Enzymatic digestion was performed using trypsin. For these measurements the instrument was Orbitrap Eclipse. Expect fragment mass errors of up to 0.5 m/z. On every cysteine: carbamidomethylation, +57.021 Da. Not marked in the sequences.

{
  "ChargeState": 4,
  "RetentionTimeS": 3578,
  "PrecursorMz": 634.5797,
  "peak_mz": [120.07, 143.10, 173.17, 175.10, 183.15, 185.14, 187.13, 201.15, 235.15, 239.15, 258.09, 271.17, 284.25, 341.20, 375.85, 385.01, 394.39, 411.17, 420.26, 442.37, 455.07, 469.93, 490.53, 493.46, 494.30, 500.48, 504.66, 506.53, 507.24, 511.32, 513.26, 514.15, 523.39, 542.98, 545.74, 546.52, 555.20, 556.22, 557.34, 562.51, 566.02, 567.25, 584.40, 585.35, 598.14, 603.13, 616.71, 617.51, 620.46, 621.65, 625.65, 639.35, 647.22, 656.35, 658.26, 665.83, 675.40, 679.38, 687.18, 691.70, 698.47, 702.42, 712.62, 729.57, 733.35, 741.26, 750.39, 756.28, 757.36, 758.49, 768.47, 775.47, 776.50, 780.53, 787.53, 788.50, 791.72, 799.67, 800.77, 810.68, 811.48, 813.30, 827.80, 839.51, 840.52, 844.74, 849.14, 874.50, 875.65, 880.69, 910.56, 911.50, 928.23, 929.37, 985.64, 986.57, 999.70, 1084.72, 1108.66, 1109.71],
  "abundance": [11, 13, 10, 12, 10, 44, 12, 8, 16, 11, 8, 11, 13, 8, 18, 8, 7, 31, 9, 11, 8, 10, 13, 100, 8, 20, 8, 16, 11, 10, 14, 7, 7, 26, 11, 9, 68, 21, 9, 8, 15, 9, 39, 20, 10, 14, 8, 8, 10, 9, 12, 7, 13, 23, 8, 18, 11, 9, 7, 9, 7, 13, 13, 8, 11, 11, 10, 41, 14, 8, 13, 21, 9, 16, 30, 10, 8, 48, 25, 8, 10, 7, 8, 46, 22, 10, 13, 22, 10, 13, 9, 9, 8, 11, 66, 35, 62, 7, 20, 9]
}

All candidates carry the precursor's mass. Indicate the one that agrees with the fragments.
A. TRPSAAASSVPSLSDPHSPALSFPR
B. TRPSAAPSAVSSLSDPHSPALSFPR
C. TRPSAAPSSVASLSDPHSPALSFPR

B
The number of matched b and y ions is 19 for A, 28 for B and 24 for C.

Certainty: 0.99
Fragment matches: y15++ at 799.67, b9 at 839.51, y14++ at 756.28, b6 at 584.40, y7 at 787.53, b9 isotope at 840.52, y8 at 874.50, y10 at 1108.66, b6 isotope at 585.35, y9++ or y4 at 506.53, b5 or b11++ at 513.26, y13++ at 712.62, b8 at 768.47, y16++ at 849.14, y1 at 175.10, imm F at 120.07, b4 at 442.37, y7 isotope at 788.50, y8 isotope at 875.65, b9++ at 420.26, y10 isotope at 1109.71, a10 at 910.56, b2 at 258.09, y18++ at 928.23, b8++ at 385.01, y7++ at 394.39